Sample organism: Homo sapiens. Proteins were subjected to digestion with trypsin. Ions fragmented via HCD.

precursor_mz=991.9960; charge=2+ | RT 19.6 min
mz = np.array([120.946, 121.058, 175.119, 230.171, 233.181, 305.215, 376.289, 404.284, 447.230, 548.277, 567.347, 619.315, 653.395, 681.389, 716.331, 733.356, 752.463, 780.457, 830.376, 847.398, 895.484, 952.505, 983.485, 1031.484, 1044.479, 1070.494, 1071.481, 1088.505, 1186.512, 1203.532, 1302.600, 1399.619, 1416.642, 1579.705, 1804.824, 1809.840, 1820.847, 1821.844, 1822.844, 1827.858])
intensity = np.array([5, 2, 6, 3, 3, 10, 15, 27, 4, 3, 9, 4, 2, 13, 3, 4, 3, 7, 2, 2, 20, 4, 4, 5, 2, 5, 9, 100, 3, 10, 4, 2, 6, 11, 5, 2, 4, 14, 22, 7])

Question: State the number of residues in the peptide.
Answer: 16 amino acid residues.

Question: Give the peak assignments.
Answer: 175.12 -> y1 +R | 447.23 -> y4 +GQS | 548.28 -> y5 +T | 619.32 -> y6 +A | 733.36 -> y7 +N | 847.40 -> y8 +N | 1031.48 -> y10 +PS | 1088.51 -> y11 +G | 1203.53 -> y12 +D | 1302.60 -> y13 +V | 1416.64 -> y14 +N | 1579.71 -> y15 +Y | 404.28 -> b1 +(+304.21)-V | 567.35 -> b2 +Y | 681.39 -> b3 +N | 780.46 -> b4 +V | 895.48 -> b5 +D | 952.51 -> b6 +G | 716.33 -> y7-NH3 | 830.38 -> y8-NH3 | 1070.49 -> y11-H2O | 1071.48 -> y11-NH3 | 1186.51 -> y12-NH3 | 1399.62 -> y14-NH3 | 376.29 -> a1 | 653.40 -> a3 | 752.46 -> a4 | 983.49 -> precursor-NH3++ | 305.22 -> cleaved tag

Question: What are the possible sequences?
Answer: (+304.21)-VYNVDGPSNNATGQSR - 0.99

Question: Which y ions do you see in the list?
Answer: y1, y4, y5, y6, y7, y8, y10, y11, y12, y13, y14 and y15.

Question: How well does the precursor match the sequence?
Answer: With a calculated m/z of 991.9962, the error comes to -0.2 ppm.